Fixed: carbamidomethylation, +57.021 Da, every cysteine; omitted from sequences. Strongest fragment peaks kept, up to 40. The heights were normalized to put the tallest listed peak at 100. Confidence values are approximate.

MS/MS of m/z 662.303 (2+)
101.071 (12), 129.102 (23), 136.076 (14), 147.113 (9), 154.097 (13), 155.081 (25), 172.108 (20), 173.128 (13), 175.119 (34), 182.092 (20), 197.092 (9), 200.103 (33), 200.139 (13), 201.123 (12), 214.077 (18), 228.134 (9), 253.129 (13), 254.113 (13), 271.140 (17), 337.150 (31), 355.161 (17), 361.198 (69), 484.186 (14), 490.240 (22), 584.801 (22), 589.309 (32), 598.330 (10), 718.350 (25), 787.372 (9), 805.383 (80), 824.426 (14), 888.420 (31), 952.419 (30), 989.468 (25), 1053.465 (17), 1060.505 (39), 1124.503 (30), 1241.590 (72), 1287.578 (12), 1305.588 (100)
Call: QAATM[Oxidation]SEVEWR (near certain)
Monoisotopic mass: 1322.5925 Da | Explained intensity: 58% | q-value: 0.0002 | Protein: Signal recognition particle subunit SRP68 (SRP68, Q9UHB9) | Precursor neutral mass: 1322.591 Da | Stretches of unproven order: Q1-A2
Fragment annotation: {"101.071": "a1", "172.108": "a2", "175.119": "y1", "182.092": "b2-H2O", "200.103": "b2", "253.129": "b3-H2O", "254.113": "b3-NH3", "271.140": "b3", "355.161": "b4-NH3", "361.198": "y2", "490.240": "y3", "589.309": "y4", "718.350": "y5", "787.372": "y6-H2O", "805.383": "y6", "888.420": "y7-CH4SO", "952.419": "y7", "989.468": "y8-CH4SO", "1053.465": "y8", "1060.505": "y9-CH4SO", "1124.503": "y9"}

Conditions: Taxonomy: Homo sapiens. Conditions of this sample: strain: U2OS; material: cell lysate pull-down (bound fraction); extract: nanotrap immunoprecipitation. The protease here was trypsin. Measured on Q Exactive HF. Charge deconvolution was applied to those fragments whose charge was readable.